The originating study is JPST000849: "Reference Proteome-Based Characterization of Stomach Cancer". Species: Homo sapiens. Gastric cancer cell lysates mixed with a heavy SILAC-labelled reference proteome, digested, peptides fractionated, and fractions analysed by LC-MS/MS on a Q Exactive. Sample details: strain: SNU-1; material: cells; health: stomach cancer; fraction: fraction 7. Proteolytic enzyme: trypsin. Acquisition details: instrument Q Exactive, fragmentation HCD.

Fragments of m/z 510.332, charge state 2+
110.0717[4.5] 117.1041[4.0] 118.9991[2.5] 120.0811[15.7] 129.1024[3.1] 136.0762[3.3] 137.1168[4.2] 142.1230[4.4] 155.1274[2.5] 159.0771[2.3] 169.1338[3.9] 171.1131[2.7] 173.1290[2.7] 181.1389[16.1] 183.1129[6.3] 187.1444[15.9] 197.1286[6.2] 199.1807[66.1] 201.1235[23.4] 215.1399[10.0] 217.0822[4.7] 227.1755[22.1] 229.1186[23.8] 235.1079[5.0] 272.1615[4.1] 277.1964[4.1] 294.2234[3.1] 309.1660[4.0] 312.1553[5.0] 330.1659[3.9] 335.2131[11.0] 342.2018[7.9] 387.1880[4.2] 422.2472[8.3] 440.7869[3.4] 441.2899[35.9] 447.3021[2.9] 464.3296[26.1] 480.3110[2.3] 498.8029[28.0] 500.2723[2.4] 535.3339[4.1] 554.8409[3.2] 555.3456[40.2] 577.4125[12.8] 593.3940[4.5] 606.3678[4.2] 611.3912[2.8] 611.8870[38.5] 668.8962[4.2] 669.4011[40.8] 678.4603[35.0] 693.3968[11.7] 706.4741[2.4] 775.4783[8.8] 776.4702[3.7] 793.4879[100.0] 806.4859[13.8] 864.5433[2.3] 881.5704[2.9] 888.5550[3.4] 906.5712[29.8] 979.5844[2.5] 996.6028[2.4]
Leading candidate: ILDTLGLLR[Label:13C(6)] [near certain, 99%]
Mods: a heavy SILAC label on R9
Calculated mass: 1018.6482 Da
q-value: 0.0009
Organism: Homo sapiens
Precursor neutral mass: 1018.649 Da
Order taken from the database: G6-L7
Ions assigned:
171.1131,internal LG
181.1389,y1
187.1444,internal TL-CO
197.1286,internal TL-H2O
199.1807,a2
201.1235,internal LD-CO
215.1399,internal TL
217.0822,internal DT
227.1755,b2
229.1186,internal LD
272.1615,internal TLG
277.1964,y2-NH3
294.2234,y2
312.1553,internal LDT-H2O
330.1659,internal LDT
342.2018,b3
387.1880,internal DTLG
447.3021,y4-NH3
464.3296,y4
577.4125,y5
678.4603,y6
775.4783,y7-H2O
793.4879,y7
888.5550,y8-H2O
906.5712,y8